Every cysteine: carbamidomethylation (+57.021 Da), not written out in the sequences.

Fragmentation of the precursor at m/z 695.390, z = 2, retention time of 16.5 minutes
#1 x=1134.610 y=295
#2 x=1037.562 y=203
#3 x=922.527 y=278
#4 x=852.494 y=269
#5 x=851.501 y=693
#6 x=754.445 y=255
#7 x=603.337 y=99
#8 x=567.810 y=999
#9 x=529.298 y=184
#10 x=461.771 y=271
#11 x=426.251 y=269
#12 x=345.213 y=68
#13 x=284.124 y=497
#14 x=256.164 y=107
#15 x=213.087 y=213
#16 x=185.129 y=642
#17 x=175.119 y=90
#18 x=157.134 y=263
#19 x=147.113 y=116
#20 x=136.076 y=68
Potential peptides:
1. LAAPDAPPKPSPTK - 99%
PTMs: none
Monoisotopic mass: 1388.7664 Da
Bonds covered: 9 of 13
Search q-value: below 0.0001
Precursor neutral mass: 1388.765 Da
Residues the ladder does not order: L1-A2, P8-K9, P10-S11, P12-T13
Ion assignments:
#1 x=1134.610 y=295 <y11>
#2 x=1037.562 y=203 <y10>
#3 x=922.527 y=278 <y9>
#4 x=852.494 y=269 <?>
#5 x=851.501 y=693 <y8>
#6 x=754.445 y=255 <y7>
#7 x=603.337 y=99 <y12^2+>
#8 x=567.810 y=999 <y11^2+>
#9 x=529.298 y=184 <y5>
#10 x=461.771 y=271 <y9^2+>
#11 x=426.251 y=269 <y8^2+>
#12 x=345.213 y=68 <y3>
#13 x=284.124 y=497 <internal APD>
#14 x=256.164 y=107 <b3>
#15 x=213.087 y=213 <internal PD>
#16 x=185.129 y=642 <b2>
#17 x=175.119 y=90 <?>
#18 x=157.134 y=263 <a2>
#19 x=147.113 y=116 <y1>
#20 x=136.076 y=68 <?>

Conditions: Sample: Caulobacter vibrioides. Recorded for this sample: strain: NA1000 derivative; material: cells; extract: anti-FLAG co-immunoprecipitation after formaldehyde crosslinking. Digested with trypsin. The measurements used Q Exactive Plus as the mass spectrometer and HCD for fragmentation.